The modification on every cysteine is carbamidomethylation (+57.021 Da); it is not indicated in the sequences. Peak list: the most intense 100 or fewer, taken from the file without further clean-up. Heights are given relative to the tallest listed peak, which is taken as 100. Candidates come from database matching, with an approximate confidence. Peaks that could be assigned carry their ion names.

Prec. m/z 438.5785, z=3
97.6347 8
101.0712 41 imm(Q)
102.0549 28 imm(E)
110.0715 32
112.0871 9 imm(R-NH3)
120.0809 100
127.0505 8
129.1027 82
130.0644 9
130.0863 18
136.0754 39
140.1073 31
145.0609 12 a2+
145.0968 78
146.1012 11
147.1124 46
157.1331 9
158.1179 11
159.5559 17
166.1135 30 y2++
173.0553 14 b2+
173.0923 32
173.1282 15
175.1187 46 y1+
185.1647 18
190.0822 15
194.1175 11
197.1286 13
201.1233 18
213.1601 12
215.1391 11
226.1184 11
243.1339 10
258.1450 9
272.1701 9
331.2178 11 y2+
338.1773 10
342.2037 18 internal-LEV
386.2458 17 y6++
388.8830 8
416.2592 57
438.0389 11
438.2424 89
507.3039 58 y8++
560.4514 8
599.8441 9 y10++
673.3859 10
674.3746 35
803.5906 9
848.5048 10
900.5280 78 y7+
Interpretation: DGQLEVILDRR (almost certain, 99%)
Intensity explained: 29%
Bonds covered: 7 of 10
Precursor neutral mass: 1312.714 Da
Stretches of unproven order: V6-D9

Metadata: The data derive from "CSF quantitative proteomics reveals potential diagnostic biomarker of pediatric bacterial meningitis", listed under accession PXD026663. Sample origin: Homo sapiens. Sample details: material: cerebrospinal fluid. Enzyme used for proteolysis: trypsin. Instrument of acquisition: Q Exactive. Note that fragments of known charge are reported as if singly charged.